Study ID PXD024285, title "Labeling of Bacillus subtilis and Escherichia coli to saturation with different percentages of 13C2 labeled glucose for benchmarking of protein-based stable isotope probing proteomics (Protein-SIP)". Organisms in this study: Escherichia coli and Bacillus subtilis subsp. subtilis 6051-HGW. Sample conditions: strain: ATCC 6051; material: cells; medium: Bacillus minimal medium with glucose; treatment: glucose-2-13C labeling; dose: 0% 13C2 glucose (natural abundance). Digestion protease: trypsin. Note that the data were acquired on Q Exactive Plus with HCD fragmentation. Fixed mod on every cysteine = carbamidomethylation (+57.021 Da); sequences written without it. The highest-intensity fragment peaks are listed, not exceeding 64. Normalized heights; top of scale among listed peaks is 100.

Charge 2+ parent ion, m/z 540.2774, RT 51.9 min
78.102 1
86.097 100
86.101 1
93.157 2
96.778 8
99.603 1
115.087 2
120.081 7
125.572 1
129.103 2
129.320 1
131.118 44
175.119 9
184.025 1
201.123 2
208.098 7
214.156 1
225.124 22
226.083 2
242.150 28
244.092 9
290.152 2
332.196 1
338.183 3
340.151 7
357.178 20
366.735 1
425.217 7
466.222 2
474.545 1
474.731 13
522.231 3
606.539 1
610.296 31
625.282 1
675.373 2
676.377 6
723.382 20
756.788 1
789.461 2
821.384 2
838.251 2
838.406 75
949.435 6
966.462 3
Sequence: LQDLANSYR (prob. 99%)
Matched intensity: 77%
Cleavages seen: 7 of 8
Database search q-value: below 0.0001
From protein: Putative phosphoesterase YjcG (yjcG, O31629)
Location: 13-21
Precursor neutral mass: 1078.540 Da
Order not shown by the fragments: A5-N6
Ions assigned: {"y1 +R": 175.119, "y2 +Y": 338.183, "y3 +S": 425.217, "y5 +AN": 610.296, "y6 +L": 723.382, "y7 +D": 838.406, "y8 +Q": 966.462, "b2 +LQ": 242.150, "b3 +D": 357.178, "y4-NH3": 522.231, "y7-NH3": 821.384, "y8-NH3": 949.435, "y8-H2O^2+": 474.731, "b2-NH3": 225.124, "b3-NH3": 340.151, "a2": 214.156, "int. QD": 244.092, "Imm-L/I": 86.097}